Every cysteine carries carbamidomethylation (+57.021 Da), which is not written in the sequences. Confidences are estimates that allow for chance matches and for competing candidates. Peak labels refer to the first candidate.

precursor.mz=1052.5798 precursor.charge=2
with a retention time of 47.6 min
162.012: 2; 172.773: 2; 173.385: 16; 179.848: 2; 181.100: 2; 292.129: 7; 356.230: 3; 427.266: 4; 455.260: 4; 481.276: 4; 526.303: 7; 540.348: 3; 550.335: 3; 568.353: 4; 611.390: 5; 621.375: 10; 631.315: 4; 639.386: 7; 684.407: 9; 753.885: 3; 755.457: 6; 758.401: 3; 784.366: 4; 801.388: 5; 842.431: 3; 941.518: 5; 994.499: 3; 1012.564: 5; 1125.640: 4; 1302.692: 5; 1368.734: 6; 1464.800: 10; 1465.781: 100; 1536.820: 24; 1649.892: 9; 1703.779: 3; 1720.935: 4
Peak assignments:
- y6, 684.407
- y8 +WA, 941.518
- y9 +A, 1012.564
- y10 +I, 1125.640
- y13 +GGQ[Deamidated], 1368.734
- y14 +P, 1465.781
- y15 +A, 1536.820
- y16 +L, 1649.892
- y17 +A, 1720.935
- b6, 455.260
- b7 +L, 568.353
- b8 +A, 639.386
- b7-H2O, 550.335
- b8-H2O, 621.375
- a6, 427.266
- a7, 540.348
- a8, 611.390
Putative peptide: GGVGLALAPGGQ[Deamidated]IAWAPVIAER
Estimated confidence: fairly high, 85%
Chemical formula: C96H154N26O27; Monoisotopic mass: 2103.1477 Da; Bond coverage: 9 of 21; Protein's organism: Ferrimicrobium acidiphilum; Observed mass: 2103.145 Da

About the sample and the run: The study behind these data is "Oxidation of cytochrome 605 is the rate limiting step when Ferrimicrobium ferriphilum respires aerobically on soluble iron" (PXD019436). The biological source of the sample is Ferrimicrobium acidiphilum DSM 19497. The sample: strain: DSM 19497; material: cells. Protease for the digest: trypsin. MS instrument: Orbitrap Fusion | fragmentation: HCD.